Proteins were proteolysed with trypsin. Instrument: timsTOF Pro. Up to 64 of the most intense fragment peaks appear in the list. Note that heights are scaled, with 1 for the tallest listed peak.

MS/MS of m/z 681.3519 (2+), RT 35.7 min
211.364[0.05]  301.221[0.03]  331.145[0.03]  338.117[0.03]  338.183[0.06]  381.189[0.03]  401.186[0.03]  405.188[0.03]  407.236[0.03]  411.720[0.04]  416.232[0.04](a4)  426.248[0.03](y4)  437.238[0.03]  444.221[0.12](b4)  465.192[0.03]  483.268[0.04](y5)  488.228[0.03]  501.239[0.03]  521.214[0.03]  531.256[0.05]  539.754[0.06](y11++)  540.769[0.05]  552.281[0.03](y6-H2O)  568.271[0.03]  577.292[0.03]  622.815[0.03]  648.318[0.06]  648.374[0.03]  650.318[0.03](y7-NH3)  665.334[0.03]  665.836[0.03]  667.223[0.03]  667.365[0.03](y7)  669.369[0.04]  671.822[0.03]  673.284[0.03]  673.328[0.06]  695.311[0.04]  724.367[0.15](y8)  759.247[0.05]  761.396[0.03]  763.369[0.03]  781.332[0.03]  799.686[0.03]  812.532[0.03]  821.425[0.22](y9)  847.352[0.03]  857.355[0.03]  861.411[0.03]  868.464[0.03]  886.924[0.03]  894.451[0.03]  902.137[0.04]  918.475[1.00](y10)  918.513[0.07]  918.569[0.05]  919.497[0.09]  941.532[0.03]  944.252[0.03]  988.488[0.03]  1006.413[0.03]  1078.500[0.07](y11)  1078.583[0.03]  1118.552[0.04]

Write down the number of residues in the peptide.
The peptide is 14 residues long.

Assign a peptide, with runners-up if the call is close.
AIVC(cam)PPGPSGPPGR (99%)